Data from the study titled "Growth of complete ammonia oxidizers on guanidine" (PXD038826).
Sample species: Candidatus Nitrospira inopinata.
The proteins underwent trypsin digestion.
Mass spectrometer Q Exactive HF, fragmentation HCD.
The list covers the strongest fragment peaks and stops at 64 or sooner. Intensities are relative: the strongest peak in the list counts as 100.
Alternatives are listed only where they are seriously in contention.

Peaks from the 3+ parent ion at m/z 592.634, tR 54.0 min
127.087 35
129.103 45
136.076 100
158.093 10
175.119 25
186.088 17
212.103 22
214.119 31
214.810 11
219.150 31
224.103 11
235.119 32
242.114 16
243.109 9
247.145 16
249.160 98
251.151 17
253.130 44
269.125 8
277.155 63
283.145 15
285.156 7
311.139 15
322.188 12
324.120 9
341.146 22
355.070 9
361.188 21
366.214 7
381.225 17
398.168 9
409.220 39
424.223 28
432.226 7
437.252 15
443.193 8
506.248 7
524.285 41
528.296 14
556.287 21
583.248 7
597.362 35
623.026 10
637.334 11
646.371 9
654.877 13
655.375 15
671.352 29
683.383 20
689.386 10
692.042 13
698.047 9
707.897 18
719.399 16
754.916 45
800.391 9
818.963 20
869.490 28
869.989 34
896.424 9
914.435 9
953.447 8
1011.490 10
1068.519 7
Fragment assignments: Y immonium 136.08 | a2 249.16 | b2 277.16 | y2 253.13 | y5 524.29 | internal SALH 409.22 | y2-H2O 235.12 | y6 671.35 | b3 424.22 | internal PNE 341.15 | internal FVN 361.19 | y4 437.25 | internal ALH 322.19 | b5 637.33 | y9 1011.49 | y8 914.44 | internal GPNE 398.17 | y7 800.39 | y8-H2O 896.42 | internal NAG 243.11 | internal GPN 269.13 | internal FVNA 432.23 | y10 1068.52 | y3 366.21 | y9^2 506.25 | internal VNA 285.16
Rank 1: IYFVNAGPNEFSALHP - near certain, 99%
Elemental formula: C84H118N20O23
Share of listed intensity explained: 48%
Cleavages seen: 12 of 15
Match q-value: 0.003
Species: Candidatus Nitrospira
Observed mass: 1774.880 Da
Peptide ends: one end was not made by the enzyme